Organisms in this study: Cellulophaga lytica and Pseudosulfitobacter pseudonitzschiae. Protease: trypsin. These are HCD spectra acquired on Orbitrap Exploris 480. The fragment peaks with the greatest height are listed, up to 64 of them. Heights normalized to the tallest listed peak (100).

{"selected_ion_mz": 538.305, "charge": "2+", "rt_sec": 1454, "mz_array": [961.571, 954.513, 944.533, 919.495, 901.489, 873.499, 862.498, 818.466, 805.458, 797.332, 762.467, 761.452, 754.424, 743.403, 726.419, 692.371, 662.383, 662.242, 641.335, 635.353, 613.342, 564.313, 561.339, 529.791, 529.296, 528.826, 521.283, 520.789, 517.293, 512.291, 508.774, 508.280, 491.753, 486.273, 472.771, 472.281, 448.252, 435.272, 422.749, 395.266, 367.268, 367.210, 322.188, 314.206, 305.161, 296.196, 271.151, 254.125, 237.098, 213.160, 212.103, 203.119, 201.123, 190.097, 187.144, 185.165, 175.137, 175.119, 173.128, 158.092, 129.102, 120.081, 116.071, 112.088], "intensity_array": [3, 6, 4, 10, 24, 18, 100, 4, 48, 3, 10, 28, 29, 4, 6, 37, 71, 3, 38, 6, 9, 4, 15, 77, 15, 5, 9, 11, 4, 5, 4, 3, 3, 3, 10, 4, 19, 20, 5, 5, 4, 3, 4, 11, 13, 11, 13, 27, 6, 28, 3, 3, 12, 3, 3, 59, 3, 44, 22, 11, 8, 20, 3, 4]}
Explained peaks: 112.088 is imm R-NH3, 120.081 is imm F, 158.092 is y(1)-NH3, 175.119 is y(1), 254.125 is b(2)-NH3, 271.151 is b(2), 305.161 is y(2)-NH3, 322.188 is y(2), 367.210 is b(3)-NH3, 435.272 is y(3), 472.281 is y(8)-H2O++, 472.771 is y(8)-NH3++, 512.291 is b(5), 529.296 is prec-H2O++, 529.791 is prec-NH3++, 564.313 is y(4), 613.342 is a(6), 635.353 is y(5), 641.335 is b(6), 692.371 is y(6), 754.424 is b(7), 805.458 is y(7), 873.499 is a(8), 901.489 is b(8), 944.533 is y(8)-NH3, 961.571 is y(8)
Possible identities: {"NRLGAELFR": "confident"}
Mods: none
Molecular formula: C47H78N16O13
Backbone bonds with an ion: 8 of 8
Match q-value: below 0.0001
From protein: Large ribosomal subunit protein uL13 (rplM, F0RC30)
Position in protein: 117-125
Residues the ladder does not order: none